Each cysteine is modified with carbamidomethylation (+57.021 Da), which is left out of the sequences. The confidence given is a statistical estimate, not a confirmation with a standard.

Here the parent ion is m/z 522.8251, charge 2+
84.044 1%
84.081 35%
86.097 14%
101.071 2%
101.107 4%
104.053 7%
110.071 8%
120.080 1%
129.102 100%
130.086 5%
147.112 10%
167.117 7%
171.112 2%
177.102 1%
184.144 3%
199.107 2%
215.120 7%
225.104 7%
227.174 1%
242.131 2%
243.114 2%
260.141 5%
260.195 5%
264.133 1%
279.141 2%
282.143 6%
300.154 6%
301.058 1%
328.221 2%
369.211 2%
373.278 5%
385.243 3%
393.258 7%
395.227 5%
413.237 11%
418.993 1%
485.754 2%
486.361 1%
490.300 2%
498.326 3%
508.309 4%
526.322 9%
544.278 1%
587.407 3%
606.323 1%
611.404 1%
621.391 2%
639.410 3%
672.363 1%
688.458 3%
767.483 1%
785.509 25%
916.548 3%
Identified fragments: y1 (147.112), y2 (260.195), y3 (373.278), y4 (486.361), y5 (587.407), y6 (688.458), y7 (785.509), y7++ (393.258), y8 (916.548), b2 (260.141), y1-H2O (129.102), y1-NH3 (130.086), b2-H2O (242.131), b2-NH3 (243.114), a1 (101.107), PTT-H2O internal (282.143), PTT internal (300.154), TIL internal (328.221), PTTI internal (413.237), PTTIL internal (526.322), immonium K-NH3 (84.081), immonium L/I (86.097), immonium M (104.053)
Proposed peptides:
1. KMPTTILLK (0.99)
Molecular formula: C48H89N11O12S
Calculated mass: 1043.6413 Da
Precursor mass error: -5.4 ppm
Matched intensity: 77%
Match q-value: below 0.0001
Source protein: DNA-directed RNA polymerase subunit beta (rpoB, A0A0K2GAJ6)
Order taken from the database: none

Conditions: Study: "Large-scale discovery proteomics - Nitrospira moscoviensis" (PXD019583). The sample comes from Nitrospira moscoviensis. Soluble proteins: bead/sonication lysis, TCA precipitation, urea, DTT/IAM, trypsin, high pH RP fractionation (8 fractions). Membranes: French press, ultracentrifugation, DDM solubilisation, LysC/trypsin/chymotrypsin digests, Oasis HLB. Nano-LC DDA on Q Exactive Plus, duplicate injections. Sample conditions: run type: fraction series; strain: M-1; genome: NZ_CP011801.1; material: cells; medium: NOB mineral salts medium with nitrite; setting: membrane bioreactor, steady state; extract: soluble protein fraction, high pH reversed-phase fractionated; fraction: high pH fraction 6. The digesting enzyme was trypsin.